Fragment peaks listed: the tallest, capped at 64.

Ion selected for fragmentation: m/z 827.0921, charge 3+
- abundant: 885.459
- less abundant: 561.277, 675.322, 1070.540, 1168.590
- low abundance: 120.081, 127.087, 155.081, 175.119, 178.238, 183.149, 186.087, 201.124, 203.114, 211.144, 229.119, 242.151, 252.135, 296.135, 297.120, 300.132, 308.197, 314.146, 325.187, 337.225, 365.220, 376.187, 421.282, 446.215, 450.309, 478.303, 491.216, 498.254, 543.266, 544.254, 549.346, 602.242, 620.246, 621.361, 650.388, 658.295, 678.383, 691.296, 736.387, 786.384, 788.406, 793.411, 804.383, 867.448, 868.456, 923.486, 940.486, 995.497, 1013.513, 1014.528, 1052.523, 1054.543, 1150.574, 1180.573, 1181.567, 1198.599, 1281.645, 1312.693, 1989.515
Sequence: GPPILAEDFLDIQGQPINPW(ox)SR (confidence 0.65) or GPPILAEDFLDIQGQPINP(ox)WSR (confidence 0.05) or another sequence or form (confidence 0.30)
Too few site-determining ions to place the modification firmly.
Peak annotations (best match):
- F immonium, 120.081
- a2, 127.087
- b2, 155.081
- y1, 175.119
- int(PI-CO), 183.149
- int(QG), 186.087
- int(LD-CO), 201.124
- int(PI), 211.144
- int(LD), 229.119
- int(IQ), 242.151
- b3, 252.135
- int(PPI), 308.197
- int(QGQ), 314.146
- int(PIN), 325.187
- a4, 337.225
- b4, 365.220
- int(DFL), 376.187
- int(PPIL), 421.282
- y3-H2O, 446.215
- a5, 450.309
- b5, 478.303
- int(DFLD), 491.216
- y8-H2O++, 498.254
- y4-H2O, 543.266
- y4-NH3, 544.254
- b6, 549.346
- y4, 561.277
- int(PPILAE), 621.361
- a7, 650.388
- y5-NH3, 658.295
- y5, 675.322
- b7, 678.383
- y6, 788.406
- b8, 793.411
- y7-H2O, 867.448
- y7-H2O iso1, 868.456
- y7, 885.459
- b9, 940.486
- y8, 1013.513
- y9-H2O, 1052.523
- y9, 1070.540
- b11-H2O, 1150.574
- b11, 1168.590
- y10-NH3, 1181.567
- y10, 1198.599

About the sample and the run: Species listed for the study: Spodoptera frugiperda and Trichoplusia ni. Recorded for this sample: strain: High Five; material: cells; extract: tryptic peptides, high pH reversed-phase prefractionated; method: MaxQuant Andromeda peak list, HCD FTMS. The sample was digested using trypsin. Where isotope peaks gave a fragment's charge, it was converted to its singly charged m/z.